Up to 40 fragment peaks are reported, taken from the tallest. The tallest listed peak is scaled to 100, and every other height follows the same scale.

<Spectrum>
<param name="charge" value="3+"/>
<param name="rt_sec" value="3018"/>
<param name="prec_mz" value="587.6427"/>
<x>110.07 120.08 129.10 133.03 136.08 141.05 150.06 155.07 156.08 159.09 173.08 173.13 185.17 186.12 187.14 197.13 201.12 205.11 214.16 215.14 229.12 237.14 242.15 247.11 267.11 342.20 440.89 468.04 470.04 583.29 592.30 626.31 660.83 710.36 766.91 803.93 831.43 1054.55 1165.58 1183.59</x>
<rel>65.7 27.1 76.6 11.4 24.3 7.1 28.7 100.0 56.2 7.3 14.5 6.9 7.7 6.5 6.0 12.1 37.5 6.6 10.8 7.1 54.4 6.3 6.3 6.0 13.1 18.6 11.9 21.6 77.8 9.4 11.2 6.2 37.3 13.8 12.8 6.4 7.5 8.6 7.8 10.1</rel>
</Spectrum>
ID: VELVHEEMQRIIQH
Confidence: near certain
Mods: none
Monoisotopic mass: 1759.9039 Da
Precursor error: +1.3 ppm
Matched intensity: 45%
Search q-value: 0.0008
Measured neutral mass: 1759.906 Da
Assignments: y1 156.08, y8 1054.55, y9 1183.59, y9++ 592.30, y10++ 660.83, y11++ 710.36, y12++ 766.91, y13++ 831.43, b2 229.12, b3 342.20, b10++ 626.31, y2-NH3 267.11, y9-H2O 1165.58, y9-H2O++ 583.29, a2 201.12, internal-IQ-CO 214.16, internal-VH 237.14, internal-IQ 242.15, imm. H 110.07

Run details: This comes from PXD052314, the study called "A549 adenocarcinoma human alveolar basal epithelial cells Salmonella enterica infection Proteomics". The study's record names Escherichia coli and Homo sapiens. Conditions of this sample: strain: A549; material: cells. Protease digestion: not performed. The fragmentation method was HCD, and the measurements were made on Orbitrap Exploris 480.